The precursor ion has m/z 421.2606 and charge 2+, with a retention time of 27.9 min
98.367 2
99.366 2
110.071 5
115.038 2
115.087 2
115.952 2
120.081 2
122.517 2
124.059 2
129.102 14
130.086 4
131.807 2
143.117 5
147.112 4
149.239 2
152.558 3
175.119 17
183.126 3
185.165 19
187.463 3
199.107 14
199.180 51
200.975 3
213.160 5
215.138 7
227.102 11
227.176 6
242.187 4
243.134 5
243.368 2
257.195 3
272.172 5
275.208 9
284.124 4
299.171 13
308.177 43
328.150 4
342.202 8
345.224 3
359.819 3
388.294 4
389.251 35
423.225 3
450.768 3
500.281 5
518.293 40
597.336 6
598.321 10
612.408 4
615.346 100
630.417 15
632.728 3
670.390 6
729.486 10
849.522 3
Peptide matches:
1. ILPEKNK | fairly high
2. ILPENKK | very low
Two adjacent residues could be the other way round.
Modified residues: none
Calculated mass: 840.5069 Da
Matched intensity: 65%
Cleavages seen: 4 of 6
Protein match: Anti-FecI sigma factor, FecR (Fjoh_3946, A5FCW5)
Species: Flavobacterium johnsoniae
Observed mass: 840.507 Da
Fragment ions (first sequence): 147.112 = y(1), 389.251 = y(3), 518.293 = y(4), 615.346 = y(5), 308.177 = y(5)^2, 227.176 = b(2), 129.102 = y(1)-H2O, 130.086 = y(1)-NH3, 500.281 = y(4)-H2O, 597.336 = y(5)-H2O, 598.321 = y(5)-NH3, 299.171 = y(5)-H2O^2, 199.180 = a(2), 199.107 = PE-CO internal, 227.102 = PE internal

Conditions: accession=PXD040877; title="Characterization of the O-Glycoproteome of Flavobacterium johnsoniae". The sample material stems from Flavobacterium johnsoniae UW101. Sample details: strain: UW101; extract: SDS-PAGE gel bands, trypsin digest. Digestion: trypsin. Spectra were acquired on Orbitrap Fusion Lumos.